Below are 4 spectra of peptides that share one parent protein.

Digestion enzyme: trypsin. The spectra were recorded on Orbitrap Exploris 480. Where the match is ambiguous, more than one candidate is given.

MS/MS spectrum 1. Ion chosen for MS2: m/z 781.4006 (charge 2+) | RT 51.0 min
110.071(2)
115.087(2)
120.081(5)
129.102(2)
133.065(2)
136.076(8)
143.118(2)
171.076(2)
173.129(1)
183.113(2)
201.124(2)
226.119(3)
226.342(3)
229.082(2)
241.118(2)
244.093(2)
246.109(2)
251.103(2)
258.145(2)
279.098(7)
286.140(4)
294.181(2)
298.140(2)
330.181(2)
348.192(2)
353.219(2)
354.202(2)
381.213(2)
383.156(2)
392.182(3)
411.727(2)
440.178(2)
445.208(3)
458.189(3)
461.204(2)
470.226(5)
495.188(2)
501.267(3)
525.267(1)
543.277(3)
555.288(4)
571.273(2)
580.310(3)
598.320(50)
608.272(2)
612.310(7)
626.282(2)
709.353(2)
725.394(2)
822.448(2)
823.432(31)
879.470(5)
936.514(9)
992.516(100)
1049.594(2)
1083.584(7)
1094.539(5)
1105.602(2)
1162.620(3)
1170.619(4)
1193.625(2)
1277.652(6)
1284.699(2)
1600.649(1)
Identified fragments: 501.267 y4 | 598.320 y5 | 823.432 y7 | 936.514 y8 | 1083.584 y9 | 1170.619 y10 | 279.098 b2 | 392.182 b3 | 626.282 b5 | 129.102 y1-18 | 258.145 y2-18 | 580.310 y5-18 | 709.353 y6-17 | 461.204 b4-18 | 608.272 b5-18 | 251.103 a2 | 330.181 internal LSF-18 | 348.192 internal LSF | 120.081 imm(F) | 136.076 imm(Y)
Peptide candidates:
  YDLSFLPQPPQEK: almost certain

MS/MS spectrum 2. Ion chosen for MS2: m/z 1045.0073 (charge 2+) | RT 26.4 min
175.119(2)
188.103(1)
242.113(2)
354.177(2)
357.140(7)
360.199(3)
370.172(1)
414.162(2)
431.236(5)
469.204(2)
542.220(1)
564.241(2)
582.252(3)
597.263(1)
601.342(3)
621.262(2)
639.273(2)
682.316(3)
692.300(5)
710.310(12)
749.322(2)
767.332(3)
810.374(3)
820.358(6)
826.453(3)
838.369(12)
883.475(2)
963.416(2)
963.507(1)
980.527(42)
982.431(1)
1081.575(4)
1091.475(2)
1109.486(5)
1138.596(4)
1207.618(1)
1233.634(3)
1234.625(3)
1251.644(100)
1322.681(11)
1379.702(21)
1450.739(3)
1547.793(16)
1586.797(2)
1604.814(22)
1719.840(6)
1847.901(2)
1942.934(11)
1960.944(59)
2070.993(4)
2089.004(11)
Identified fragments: 175.119 y1 | 360.199 y3 | 431.236 y4 | 601.342 y6 | 826.453 y8 | 883.475 y9 | 980.527 y10 | 1081.575 y11 | 1138.596 y12 | 1251.644 y13 | 1322.681 y14 | 1379.702 y15 | 1450.739 y16 | 1547.793 y17 | 1604.814 y18 | 1719.840 y19 | 1847.901 y21 | 1960.944 y22 | 242.113 b3 | 370.172 b5 | 542.220 b7 | 639.273 b8 | 710.310 b9 | 767.332 b10 | 838.369 b11 | 1109.486 b14 | 963.507 y10-17 | 1233.634 y13-18 | 1234.625 y13-17 | 1586.797 y18-18 | 1942.934 y22-18 | 621.262 b8-18 | 692.300 b9-18 | 749.322 b10-18 | 820.358 b11-18 | 1091.475 b14-18 | 682.316 a9 | 810.374 a11 | 2089.004 precursor | 357.140 internal P(+15.99)GAD | 414.162 internal P(+15.99)GADG
Peptide candidates:
  GAP(+15.99)GADGPAGAP(+15.99)GTPGPQGIAGQR: highly likely

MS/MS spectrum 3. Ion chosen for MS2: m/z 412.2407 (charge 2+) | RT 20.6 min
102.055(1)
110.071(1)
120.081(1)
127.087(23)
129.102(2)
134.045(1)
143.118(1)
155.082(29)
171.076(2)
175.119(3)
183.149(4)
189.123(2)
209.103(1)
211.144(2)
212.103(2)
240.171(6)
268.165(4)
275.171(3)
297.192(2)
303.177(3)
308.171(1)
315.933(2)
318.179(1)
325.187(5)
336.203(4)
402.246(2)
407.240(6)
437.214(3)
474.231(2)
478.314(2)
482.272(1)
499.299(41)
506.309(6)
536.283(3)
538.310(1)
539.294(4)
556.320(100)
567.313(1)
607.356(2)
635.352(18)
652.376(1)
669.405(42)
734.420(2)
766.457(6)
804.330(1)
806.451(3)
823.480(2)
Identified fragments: 175.119 y1 | 303.177 y3 | 402.246 y4 | 499.299 y5 | 556.320 y6 | 669.405 y7 | 766.457 y8 | 155.082 b2 | 268.165 b3 | 325.187 b4 | 482.272 y5-17 | 539.294 y6-17 | 652.376 y7-17 | 127.087 a2 | 240.171 a3 | 297.192 a4 | 823.480 precursor | 183.149 internal PI-28 | 211.144 internal PI
Peptide candidates:
  GPIGPVGAR: highly likely

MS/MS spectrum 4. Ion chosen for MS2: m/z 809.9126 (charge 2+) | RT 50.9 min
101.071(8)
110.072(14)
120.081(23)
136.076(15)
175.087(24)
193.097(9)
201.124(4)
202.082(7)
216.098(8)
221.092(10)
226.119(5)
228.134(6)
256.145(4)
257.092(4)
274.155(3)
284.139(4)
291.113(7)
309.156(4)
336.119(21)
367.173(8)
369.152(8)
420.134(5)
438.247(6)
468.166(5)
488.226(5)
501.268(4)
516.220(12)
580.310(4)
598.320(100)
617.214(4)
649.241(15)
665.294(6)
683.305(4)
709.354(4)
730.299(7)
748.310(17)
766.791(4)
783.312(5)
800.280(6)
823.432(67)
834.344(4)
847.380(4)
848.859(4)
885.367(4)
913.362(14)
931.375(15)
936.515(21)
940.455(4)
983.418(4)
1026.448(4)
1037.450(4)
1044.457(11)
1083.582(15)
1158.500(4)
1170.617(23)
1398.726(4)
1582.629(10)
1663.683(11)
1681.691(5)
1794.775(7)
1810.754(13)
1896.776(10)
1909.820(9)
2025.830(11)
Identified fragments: 501.268 y4 | 598.320 y5 | 823.432 y7 | 936.515 y8 | 1083.582 y9 | 1170.617 y10 | 1398.726 y12 | 221.092 b2 | 336.119 b3 | 683.305 b6 | 580.310 y5-18 | 709.354 y6-17 | 665.294 b6-18 | 193.097 a2 | 201.124 internal LS | 226.119 internal PQ | 101.071 imm(Q) | 120.081 imm(F) | 136.076 imm(Y)
Peptide candidates:
  GYDLSFLPQPPQEK: almost certain

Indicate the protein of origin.
Collagen type I alpha 1 chain (COL1A1, A0A8C6G482, Moschus moschiferus).

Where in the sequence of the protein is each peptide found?
GAPGADGPAGAPGTPGPQGIAGQR (934-957), GPIGPVGAR (1075-1083), GYDLSFLPQPPQEK (1194-1207), YDLSFLPQPPQEK (1195-1207).

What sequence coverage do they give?
The protein has 1463 residues and they cover 47 of them (3%).